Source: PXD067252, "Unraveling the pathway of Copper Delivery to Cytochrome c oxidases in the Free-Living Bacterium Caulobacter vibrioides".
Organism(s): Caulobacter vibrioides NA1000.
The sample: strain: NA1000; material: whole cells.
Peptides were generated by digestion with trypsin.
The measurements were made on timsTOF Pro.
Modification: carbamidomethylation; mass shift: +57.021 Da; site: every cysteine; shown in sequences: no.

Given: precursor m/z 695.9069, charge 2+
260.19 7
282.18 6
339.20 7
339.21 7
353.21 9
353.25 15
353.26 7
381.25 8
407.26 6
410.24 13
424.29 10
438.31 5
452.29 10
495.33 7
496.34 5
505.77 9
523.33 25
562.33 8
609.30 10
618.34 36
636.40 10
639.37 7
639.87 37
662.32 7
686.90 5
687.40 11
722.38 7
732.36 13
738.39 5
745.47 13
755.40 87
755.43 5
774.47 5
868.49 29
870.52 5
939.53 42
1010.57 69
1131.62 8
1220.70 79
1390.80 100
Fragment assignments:
618.34	y6
755.40	y7 +H
868.49	y8 +I
939.53	y9 +A
1010.57	y10 +A
562.33	y11²⁺ +I
1220.70	y12 +P
639.37	y13²⁺ +G
381.25	b4
452.29	b5 +A
523.33	b6 +A
636.40	b7 +I
1131.62	b12
424.29	a5
495.33	a6
686.90	prec-H2O²⁺
687.40	prec-NH3²⁺
1390.80	prec
282.18	internal-PIA
Peptide matches:
1. LGPIAAIHGAETLK - very high, 99%
Mods: none
Precursor error: +0.9 ppm
Matched intensity: 74%
Cleavages seen: 9 of 13
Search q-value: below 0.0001
Protein's organism: Caulobacter vibrioides
Stretches of unproven order: G9-T12, L13-K14